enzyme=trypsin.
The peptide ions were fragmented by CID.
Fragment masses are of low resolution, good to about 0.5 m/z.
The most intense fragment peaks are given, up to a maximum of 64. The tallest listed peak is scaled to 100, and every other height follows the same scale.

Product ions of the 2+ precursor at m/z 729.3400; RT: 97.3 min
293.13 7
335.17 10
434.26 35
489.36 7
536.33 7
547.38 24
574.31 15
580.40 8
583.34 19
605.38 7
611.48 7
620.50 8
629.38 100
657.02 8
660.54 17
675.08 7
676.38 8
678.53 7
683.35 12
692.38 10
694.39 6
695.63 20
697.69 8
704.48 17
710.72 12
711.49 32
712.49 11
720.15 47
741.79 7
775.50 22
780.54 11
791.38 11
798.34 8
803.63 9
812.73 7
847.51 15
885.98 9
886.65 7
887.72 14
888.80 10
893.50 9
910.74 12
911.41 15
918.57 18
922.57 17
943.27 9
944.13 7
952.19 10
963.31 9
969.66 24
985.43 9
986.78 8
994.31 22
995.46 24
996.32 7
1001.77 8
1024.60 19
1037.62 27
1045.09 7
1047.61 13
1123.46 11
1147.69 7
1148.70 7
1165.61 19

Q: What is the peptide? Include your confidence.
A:
1. YEQDFDLIVC[+57.0215]R, 0.99

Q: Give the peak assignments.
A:
335.17: y2
434.26: y3
547.38: y4
660.54: y5
775.50: y6
922.57: y7
1037.62: y8
1165.61: y9
583.34: y9^2
293.13: b2
536.33: b4
683.35: b5
798.34: b6
911.41: b7
1024.60: b8
1123.46: b9
1147.69: y9-H2O
893.50: b7-H2O
720.15: prec-H2O^2

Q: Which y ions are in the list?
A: y2, y3, y4, y5, y6, y7, y8 and y9.

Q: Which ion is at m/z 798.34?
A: m/z 798.34 represents b6, namely the first 6 residues (YEQDFD), charge 1+.

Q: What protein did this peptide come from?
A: Chemotaxis protein methyltransferase (cheR, P31105), residues 191 to 201.